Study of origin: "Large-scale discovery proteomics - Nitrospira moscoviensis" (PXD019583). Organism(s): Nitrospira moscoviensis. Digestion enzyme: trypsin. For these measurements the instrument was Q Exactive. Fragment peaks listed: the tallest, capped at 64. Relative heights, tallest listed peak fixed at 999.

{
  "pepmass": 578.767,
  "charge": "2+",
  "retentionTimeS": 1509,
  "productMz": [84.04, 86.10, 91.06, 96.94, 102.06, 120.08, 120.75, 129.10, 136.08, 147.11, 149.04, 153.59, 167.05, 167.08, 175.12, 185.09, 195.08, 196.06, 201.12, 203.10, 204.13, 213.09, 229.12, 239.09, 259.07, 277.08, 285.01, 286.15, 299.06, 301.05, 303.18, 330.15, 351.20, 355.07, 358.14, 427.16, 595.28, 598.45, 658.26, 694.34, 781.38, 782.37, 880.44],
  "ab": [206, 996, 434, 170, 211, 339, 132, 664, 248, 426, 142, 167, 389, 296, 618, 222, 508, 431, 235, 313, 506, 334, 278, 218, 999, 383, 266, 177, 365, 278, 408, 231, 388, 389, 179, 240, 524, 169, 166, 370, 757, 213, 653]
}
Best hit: EM(+15.99)VSVYEQR
Posterior probability: 99%
Molecular formula: C48H77N13O18S
Cleavages seen: 6 of 8
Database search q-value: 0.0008
Source protein: Ribbon-helix-helix protein CopG domain-containing protein (NITMOv2_1575, A0A0K2GAV9)
Precursor neutral mass: 1155.519 Da
Marked peaks:
imm(E-H2O)	84.04
a1	102.06
imm(Y)	136.08
y1	175.12
b2-CH4SO	213.09
b2-H2O	259.07
b2	277.08
y2-NH3	286.15
y2	303.18
b3-H2O	358.14
y4	595.28
y5	694.34
y6	781.38
y7	880.44